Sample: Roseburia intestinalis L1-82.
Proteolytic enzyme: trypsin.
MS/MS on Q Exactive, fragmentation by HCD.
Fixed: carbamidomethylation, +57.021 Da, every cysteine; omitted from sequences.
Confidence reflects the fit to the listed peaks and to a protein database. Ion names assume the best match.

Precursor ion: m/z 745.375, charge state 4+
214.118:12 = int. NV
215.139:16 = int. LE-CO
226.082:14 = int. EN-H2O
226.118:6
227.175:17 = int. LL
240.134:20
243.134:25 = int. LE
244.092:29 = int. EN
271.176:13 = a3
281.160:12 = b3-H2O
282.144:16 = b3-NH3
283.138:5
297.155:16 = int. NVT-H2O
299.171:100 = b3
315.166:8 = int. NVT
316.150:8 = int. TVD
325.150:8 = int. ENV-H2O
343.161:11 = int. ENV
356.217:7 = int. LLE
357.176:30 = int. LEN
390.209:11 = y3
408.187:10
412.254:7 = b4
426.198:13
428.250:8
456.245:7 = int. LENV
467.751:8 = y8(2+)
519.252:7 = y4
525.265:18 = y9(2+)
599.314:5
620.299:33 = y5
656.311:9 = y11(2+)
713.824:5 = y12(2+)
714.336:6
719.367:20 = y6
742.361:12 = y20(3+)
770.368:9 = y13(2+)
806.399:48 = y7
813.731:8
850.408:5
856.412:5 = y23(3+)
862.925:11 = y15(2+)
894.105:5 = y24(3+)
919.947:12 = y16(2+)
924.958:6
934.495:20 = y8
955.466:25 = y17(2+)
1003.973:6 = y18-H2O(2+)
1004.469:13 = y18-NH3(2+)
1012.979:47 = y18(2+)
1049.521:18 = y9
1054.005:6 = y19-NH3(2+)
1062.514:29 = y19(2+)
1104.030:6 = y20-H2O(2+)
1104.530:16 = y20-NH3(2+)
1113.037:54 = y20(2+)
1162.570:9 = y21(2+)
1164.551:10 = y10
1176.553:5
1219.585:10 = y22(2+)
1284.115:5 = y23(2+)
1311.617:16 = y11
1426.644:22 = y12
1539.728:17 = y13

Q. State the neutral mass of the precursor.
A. 2977.471 Da, calculated as (m/z − 1.00728) × 4.

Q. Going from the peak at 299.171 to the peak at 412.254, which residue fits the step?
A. It works out to 113.083, which fits leucine or isoleucine (L/I) (residue mass 113.084).

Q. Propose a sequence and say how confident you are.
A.
#1 NALLENVTVDANGKIDFDDKSVTENTR (very high)

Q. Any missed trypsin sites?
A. Uncut after K14 and K20; total 2.

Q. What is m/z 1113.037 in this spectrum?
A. For m/z 1113.037, the assignment is y20(2+): the last 20 residues (TVDANGKIDFDDKSVTENTR), charge 2+.